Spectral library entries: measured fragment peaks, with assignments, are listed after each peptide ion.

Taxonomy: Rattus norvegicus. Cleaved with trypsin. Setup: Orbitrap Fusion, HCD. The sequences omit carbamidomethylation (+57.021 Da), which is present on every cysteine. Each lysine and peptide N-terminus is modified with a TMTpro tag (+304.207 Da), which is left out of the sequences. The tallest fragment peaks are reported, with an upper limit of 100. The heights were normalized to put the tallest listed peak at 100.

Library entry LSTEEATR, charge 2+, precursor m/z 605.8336
136.076	10	?
145.097	3	?
147.076	4	?
148.811	2	?
157.108	3	y1-H2O
157.175	2	?
158.092	16	y1-NH3
173.092	4	?
173.500	41	?
175.119	53	y1
187.604	3	?
203.619	3	?
206.648	3	?
213.087	4	?
216.134	3	?
230.170	17	?
232.176	3	?
233.180	6	?
241.082	5	?
248.341	3	?
259.140	16	y2-NH3
259.684	9	?
268.139	3	?
271.671	3	?
274.642	3	?
274.690	5	?
276.166	6	y2
286.313	3	?
287.513	3	?
300.119	4	?
301.203	6	?
305.214	20	cleaved tag
314.180	14	?
315.200	7	?
323.225	8	?
330.177	7	y3-NH3
343.209	5	?
347.203	44	y3
350.202	4	?
357.211	4	?
359.208	9	?
363.714	8	?
365.724	5	?
371.209	4	?
379.723	6	?
380.885	4	?
383.226	3	?
383.573	3	?
390.304	12	a1
396.216	3	?
414.723	4	?
418.298	23	b1
430.216	3	?
442.273	8	?
447.173	4	int STEE
451.320	15	?
458.235	5	y4-H2O
476.246	38	y4
505.330	11	b2
517.605	4	?
518.210	5	?
548.372	11	?
558.522	3	?
562.351	4	?
574.813	3	?
583.820	8	?
588.368	6	b3-H2O
596.828	9	precursor-H2O^2+
620.299	8	?
686.205	3	?
706.337	6	y6
707.426	7	a4
731.435	3	?
735.326	5	?
735.420	28	b4
749.380	3	?
771.309	3	?
793.368	21	y7
832.377	6	?
864.301	3	?
864.462	26	b5
906.453	7	?
935.499	12	b6
981.495	10	?
994.509	4	?
1006.497	8	?
1011.516	8	?
1031.523	4	?
1032.505	5	?
1033.500	13	?
1035.507	7	?
1038.520	11	?
1049.523	26	?
1050.522	100	?
1053.532	65	?
1054.538	80	?
1056.541	70	?
1078.521	5	?
1080.525	7	?
1082.531	6	?
How sure: 99%

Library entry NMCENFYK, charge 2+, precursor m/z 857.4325
120.081	6	imm(F)
120.731	5	?
136.076	33	imm(Y)
144.289	5	?
150.510	6	?
153.326	5	?
156.077	5	?
157.061	5	?
172.272	5	?
173.501	67	?
175.119	19	?
176.160	6	?
179.170	7	?
181.108	8	?
195.070	5	?
209.103	41	?
209.138	7	?
210.219	6	?
213.589	5	?
227.114	55	?
230.170	69	?
232.177	6	?
233.180	18	?
238.809	6	?
248.194	7	?
251.614	6	?
258.927	6	?
290.080	10	?
298.151	19	?
305.215	49	cleaved tag
348.257	23	?
352.174	6	?
367.127	6	?
373.722	17	?
376.251	21	?
379.608	7	?
388.287	16	?
391.262	19	a1
392.698	7	?
404.148	6	?
406.262	13	?
413.129	6	?
415.240	16	?
418.253	6	?
418.297	9	?
419.257	93	b1
434.258	18	?
444.187	6	?
447.240	43	?
447.289	7	?
451.320	100	y1
490.192	8	?
502.763	6	?
505.331	8	?
518.293	8	?
518.326	17	?
522.303	17	a2
522.357	25	?
550.298	19	b2
564.404	12	?
587.223	11	?
614.384	35	y2
633.353	57	?
637.384	7	?
642.317	7	?
682.333	11	a3
689.071	6	?
710.328	28	b3
720.380	7	?
720.431	8	?
746.436	28	?
761.451	27	y3
784.451	8	?
800.953	7	?
809.465	86	?
825.397	13	?
829.474	11	?
839.370	24	b4
843.443	8	?
875.493	20	y4
893.473	12	?
900.510	19	?
925.422	11	a5
953.414	38	b5
1063.578	15	?
1072.485	16	a6
1100.480	27	b6
1243.223	7	?
1263.548	13	b7
1296.709	8	?
1423.690	7	?
1484.696	10	?
1535.703	10	?
1552.726	11	?
1553.717	16	?
1555.731	15	?
1557.733	21	?
1559.737	14	?
1582.448	8	?
1643.831	8	?
How sure: 99%

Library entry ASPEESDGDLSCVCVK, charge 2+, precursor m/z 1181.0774
136.982	8	?
142.432	7	?
142.974	7	?
146.820	8	?
151.916	7	?
157.270	7	?
162.762	7	?
170.169	7	?
173.497	28	?
173.502	54	?
179.895	8	?
192.115	9	?
193.853	9	?
199.107	10	?
225.980	8	?
230.128	8	?
230.170	35	?
233.180	12	?
241.179	8	?
242.452	11	?
256.281	8	?
257.169	8	?
268.643	10	?
299.516	8	?
305.060	8	?
305.214	35	cleaved tag
311.679	8	?
312.654	8	?
315.655	8	?
338.816	8	?
348.257	29	a1
376.251	100	b1
379.655	10	?
388.288	10	?
399.057	10	?
406.263	9	?
434.257	17	?
435.288	16	a2
442.746	10	?
451.320	91	y1
460.817	12	?
463.283	78	b2
517.267	10	?
530.479	10	?
550.386	17	y2
689.378	15	b4
697.744	11	?
706.395	10	?
710.419	47	y3
818.420	24	b5
829.472	20	?
844.477	15	?
1020.478	12	b7
1057.549	23	?
1111.605	15	?
1170.631	16	?
1192.529	18	b9
1237.885	9	?
1327.136	10	?
1342.682	14	?
1406.696	12	?
1643.205	11	?
How sure: 99%

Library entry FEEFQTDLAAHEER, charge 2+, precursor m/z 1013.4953
120.081	9	imm(F)
158.092	10	y1-NH3
175.119	45	y1
181.109	6	int AH-CO
209.103	11	int AH
226.119	4	?
230.170	18	?
232.177	5	?
233.180	11	?
239.114	4	int HE-CO
241.082	4	int EE-H2O
248.194	4	?
249.099	10	int HE-H2O
251.204	4	?
259.093	3	int EE
267.109	13	int HE
276.134	6	int FQ
280.141	6	int AAH
287.135	4	y2-NH3
304.161	43	y2
304.230	7	?
305.214	23	cleaved tag
338.146	8	int AHE
355.161	5	?
365.229	6	?
378.141	11	int HEE-H2O
393.224	9	int LAAH
396.151	6	int HEE
398.167	4	?
409.182	5	int AAHE
413.178	5	?
424.288	32	a1
433.204	9	y3
451.320	6	?
452.283	35	b1
467.188	4	int AHEE
474.210	3	?
505.294	3	?
510.230	9	?
518.200	3	?
522.267	8	?
538.225	5	?
553.237	10	y4-NH3
553.331	8	a2
570.263	22	y4
581.267	3	?
581.326	30	b2
641.300	14	y5
651.310	4	?
652.310	6	?
682.373	8	a3
710.368	30	b3
712.338	19	y6
722.606	5	?
765.388	6	?
808.395	4	y7-NH3
809.397	6	?
825.421	100	y7
829.440	6	a4
857.434	11	b4
864.442	8	?
874.464	4	?
923.422	4	y8-NH3
940.448	7	y8
941.451	8	y8 iso1
985.493	8	b5
1041.495	7	y9
1042.498	8	y9 iso1
1152.532	4	y10-NH3
1170.554	3	?
1201.569	12	b7
1202.571	23	?
1299.603	4	y11-NH3
1314.656	4	b8
1315.650	7	?
1316.621	8	y11
1317.626	17	?
1386.690	5	?
1428.654	5	?
1445.661	6	y12
1446.669	12	?
1457.729	6	?
1557.702	4	?
1572.758	3	?
1574.700	3	y13
1575.704	10	?
1722.779	6	?
1794.803	4	?
1797.820	4	?
1811.840	3	?
1821.820	3	?
1848.827	15	?
1853.837	8	?
1854.849	13	?
1865.849	20	?
1866.847	40	?
1869.856	13	?
1870.865	19	?
1871.868	30	?
1900.859	3	?
How sure: 99%

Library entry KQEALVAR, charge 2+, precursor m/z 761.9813
157.108	2	y1-H2O
158.092	3	y1-NH3
175.119	27	y1
175.157	3	?
185.128	1	?
188.160	1	?
229.130	2	y2-NH3
230.170	16	?
233.180	1	?
246.156	5	y2
272.172	1	?
301.555	1	?
305.214	7	cleaved tag
322.241	1	?
323.225	1	?
328.198	1	y3-NH3
345.224	4	y3
362.235	1	?
388.288	4	?
406.262	4	?
420.242	1	?
451.320	1	?
458.308	5	y4
475.229	2	?
490.819	2	?
497.812	3	?
519.334	1	?
529.345	28	y5
533.331	7	b4^2+
546.267	1	?
563.385	1	?
575.876	2	?
579.391	2	?
581.390	3	?
583.398	1	?
589.873	8	b5^2+
617.302	1	?
625.409	1	?
639.407	5	b6^2+
649.385	1	?
658.388	3	y6
674.926	2	b7^2+
708.453	1	?
709.451	2	?
722.895	1	?
737.516	7	b1
753.470	1	precursor-NH3^2+
768.437	1	y7-H2O
769.420	1	y7-NH3
786.447	4	y7
836.490	2	?
838.493	2	?
865.575	2	b2
866.486	1	?
907.529	2	?
909.529	3	?
937.525	1	?
949.573	1	?
966.619	1	a3
993.619	2	?
994.618	6	b3
1004.597	2	?
1020.611	4	?
1022.614	5	?
1065.654	5	b4
1091.688	1	?
1093.686	1	?
1117.647	1	?
1119.684	5	?
1121.684	5	?
1149.679	1	?
1150.744	1	a5
1178.736	3	b5
1190.721	3	?
1192.726	4	?
1208.731	2	?
1209.737	3	?
1218.748	2	?
1275.771	3	?
1277.804	2	b6
1293.791	11	?
1304.798	2	?
1305.796	2	?
1306.796	3	?
1331.782	2	?
1344.793	2	?
1346.805	2	?
1347.805	12	?
1348.805	19	?
1361.820	8	?
1362.819	12	?
1364.829	64	?
1365.832	76	?
1366.830	100	?
1392.826	4	?
1393.828	6	?
How sure: 99%